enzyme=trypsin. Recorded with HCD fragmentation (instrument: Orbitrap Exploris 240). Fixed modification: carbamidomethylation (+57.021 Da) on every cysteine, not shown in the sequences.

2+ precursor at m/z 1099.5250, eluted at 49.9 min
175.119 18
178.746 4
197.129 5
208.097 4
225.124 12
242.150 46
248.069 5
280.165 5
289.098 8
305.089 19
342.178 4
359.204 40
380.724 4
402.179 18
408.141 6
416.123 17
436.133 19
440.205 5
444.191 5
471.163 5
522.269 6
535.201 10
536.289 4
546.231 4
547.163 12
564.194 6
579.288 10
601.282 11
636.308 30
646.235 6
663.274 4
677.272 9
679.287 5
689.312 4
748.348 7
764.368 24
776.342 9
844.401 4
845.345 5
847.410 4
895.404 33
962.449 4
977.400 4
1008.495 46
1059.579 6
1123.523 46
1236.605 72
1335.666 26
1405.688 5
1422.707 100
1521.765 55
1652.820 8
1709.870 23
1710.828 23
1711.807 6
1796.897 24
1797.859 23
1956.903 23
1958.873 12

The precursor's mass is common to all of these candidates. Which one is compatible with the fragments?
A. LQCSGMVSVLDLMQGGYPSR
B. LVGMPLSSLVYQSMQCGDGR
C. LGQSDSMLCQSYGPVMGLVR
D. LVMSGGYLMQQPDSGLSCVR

A: LQCSGMVSVLDLMQGGYPSR. b and y ions matched to peaks: 22 for A, 2 for B, 1 for C and 3 for D.

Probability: 99%
Peak assignments:
y1+: 175.119
b2-NH3+: 225.124
b2+: 242.150
internal CS: 248.069
internal QC: 289.098
internal CSG: 305.089
y3-NH3+: 342.178
y3+: 359.204
b3+: 402.179
internal CSGM: 436.133
y4+: 522.269
b5+: 546.231
y5+: 579.288
y6+: 636.308
b6+: 677.272
a7+: 748.348
y7+: 764.368
b7+: 776.342
y8+: 895.404
b9+: 962.449
y9+: 1008.495
y10+: 1123.523
y11+: 1236.605
y12+: 1335.666
y13-NH3+: 1405.688
y13+: 1422.707
y14+: 1521.765
y15+: 1652.820
y17+: 1796.897
y18+: 1956.903